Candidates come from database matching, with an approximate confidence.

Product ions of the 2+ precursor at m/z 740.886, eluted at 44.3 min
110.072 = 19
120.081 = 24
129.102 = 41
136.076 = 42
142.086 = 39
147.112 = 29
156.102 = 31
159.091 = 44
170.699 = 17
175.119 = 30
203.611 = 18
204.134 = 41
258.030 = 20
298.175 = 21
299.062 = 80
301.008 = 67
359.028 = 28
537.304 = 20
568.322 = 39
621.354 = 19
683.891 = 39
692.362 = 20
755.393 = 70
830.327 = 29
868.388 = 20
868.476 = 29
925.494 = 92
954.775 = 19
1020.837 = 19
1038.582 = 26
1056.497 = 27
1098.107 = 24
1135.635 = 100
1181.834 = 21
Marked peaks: y1+ = 147.112; y6+ = 755.393; y7+ = 868.476; y8+ = 925.494; y9+ = 1038.582; y10+ = 1135.635; y10++ = 568.322; y1-H2O+ = 129.102; Imm-F = 120.081
Possible identities: {"GSSNPLGISSK(+72.02)SFK": "very weak"}

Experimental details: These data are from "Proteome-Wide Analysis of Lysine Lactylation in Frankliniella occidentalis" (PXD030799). Organism(s): Frankliniella sp. BIOUG14947-G11. Sample conditions: material: whole insect; extract: anti-lactyllysine immunoaffinity enrichment. Cleavage enzyme: trypsin. Run on Q Exactive HF, fragmented with HCD.